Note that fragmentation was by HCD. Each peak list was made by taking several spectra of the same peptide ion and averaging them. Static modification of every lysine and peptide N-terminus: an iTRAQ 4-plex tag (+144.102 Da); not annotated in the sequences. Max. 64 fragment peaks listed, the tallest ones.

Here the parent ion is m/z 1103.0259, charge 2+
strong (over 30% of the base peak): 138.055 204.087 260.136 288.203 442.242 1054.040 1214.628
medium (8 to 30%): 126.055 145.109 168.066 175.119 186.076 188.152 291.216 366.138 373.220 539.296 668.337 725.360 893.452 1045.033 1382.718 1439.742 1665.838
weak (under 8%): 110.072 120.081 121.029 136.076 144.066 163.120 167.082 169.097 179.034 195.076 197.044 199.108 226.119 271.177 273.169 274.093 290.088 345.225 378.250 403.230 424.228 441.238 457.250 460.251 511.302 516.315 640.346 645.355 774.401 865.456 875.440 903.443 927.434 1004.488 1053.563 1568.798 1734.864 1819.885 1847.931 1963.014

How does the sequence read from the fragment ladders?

The precursor appears at m/z 1103.0259 with charge 2+; its neutral mass is 2204.037 Da.

We read the y series from the C-terminus, starting from water plus a proton (19.018):
y1 175.119: +156.101 = R
y2 288.203: +113.084 = L/I
y3 403.230: +115.027 = D
y4 516.315: +113.085 = L/I
y5 645.355: +129.040 = E
y6 774.401: +129.046 = E
y7 903.443: +129.042 = E
y8 1004.488: +101.045 = T
y10 1214.628: +210.140 = a gap (could be L/I + P, in either order)
y12 1382.718: +168.090 = a gap (could be A + P, in either order)
y13 1439.742: +57.024 = G
y15 1665.838: +226.096 = a gap (could be E + P, in either order)
Last y ion to whole peptide (MH+): 539.21 = an open gap

From the N-terminus, the b series, with one proton (1.007) as its origin:
b1 260.136: +259.129 = D with the terminal +144.10
b2 373.220: +113.084 = L/I

b 373.220 plus y 1665.838 differs from the neutral mass plus two protons by 166.99 = S(+79.97)

What the steps support is DLS(+79.97)<gap 226.096>G<gap 168.090><gap 210.140>TEEELDLR; they leave the rest open. Any L could be I.

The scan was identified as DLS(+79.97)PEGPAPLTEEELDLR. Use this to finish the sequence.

226.096 Da is PE, whose residues add up to 226.095.
168.090 Da is PA, whose residues add up to 168.090.
210.140 Da is PL, whose residues add up to 210.137.
The whole peptide comes to 2204.037 Da, against 2204.037 measured.

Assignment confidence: 99%
Peaks accounted for: y1 +R at 175.119; y2 +L at 288.203; y3 +D at 403.230; y4 +L at 516.315; y5 +E at 645.355; y6 +E at 774.401; y7 +E at 903.443; y8 +T at 1004.488; y10 +PL at 1214.628; y12 +PA at 1382.718; y13 +G at 1439.742; y15 +PE at 1665.838; b1 +D at 260.136; b2 +L at 373.220; y2-NH3 at 271.177; y16-H3PO4 at 1734.864; y17-H3PO4 at 1847.931; b3-H3PO4 at 442.242; b4-H3PO4 at 539.296; b5-H3PO4 at 668.337; b6-H3PO4 at 725.360; b8-H3PO4 at 893.452; b16-H3PO4 at 1819.885; a2 at 345.225; precursor-H3PO4++ at 1054.040; internal PA at 169.097; internal GPA at 226.119; internal PLTE at 441.238; cleaved tag at 145.109